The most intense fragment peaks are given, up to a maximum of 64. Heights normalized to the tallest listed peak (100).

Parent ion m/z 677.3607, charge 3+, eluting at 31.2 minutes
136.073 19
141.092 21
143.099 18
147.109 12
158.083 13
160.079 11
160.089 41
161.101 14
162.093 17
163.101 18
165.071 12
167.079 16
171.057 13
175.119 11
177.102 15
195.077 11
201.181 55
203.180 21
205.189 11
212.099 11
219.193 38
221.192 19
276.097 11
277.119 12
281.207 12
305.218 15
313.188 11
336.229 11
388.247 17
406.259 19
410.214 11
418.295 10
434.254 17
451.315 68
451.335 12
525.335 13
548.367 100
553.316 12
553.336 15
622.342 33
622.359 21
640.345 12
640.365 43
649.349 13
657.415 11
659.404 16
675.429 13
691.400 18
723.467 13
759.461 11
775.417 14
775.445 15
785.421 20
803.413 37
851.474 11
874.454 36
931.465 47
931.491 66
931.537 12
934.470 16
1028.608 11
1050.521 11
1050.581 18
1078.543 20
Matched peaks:
mz,ion
136.07,Y immonium
406.26,b1
451.32,y1
525.34,a2
548.37,y2
553.34,b2
622.34,b3-H2O
640.37,b3
659.40,y3-NH3
759.46,y4-CH4SO
785.42,b4-H2O
803.41,b4
874.45,b5
931.49,b6
1078.54,b7
Sequence: (itraq8)-TFSYAGFEM(ox)QPK(itraq8)
Confidence: 90%
Other candidates: none close
Modified residues: an iTRAQ 8-plex tag on the N-terminus, oxidation on M9 and an iTRAQ 8-plex tag on K12
Mass error: +8.0 ppm
Share of listed intensity explained: 39%
Backbone bonds with an ion: 9 of 11
Species: Mus musculus
Observed mass: 2029.060 Da
Order not shown by the fragments: E8-Q10

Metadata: Sample organism: Mus musculus. Sample details: material: cultured fibroblast cells; time: 24 h treatment; medium: DMEM with 10% fetal bovine serum; mixed in run: normal NIH-3T3 and Ras-transformed NIH-3T3 cells treated with vehicle (DMSO), geldanamycin, PU-H71 or pochoxime A. Peptides were produced with trypsin as the protease. The mass spectrometer used for acquisition was TripleTOF 5600.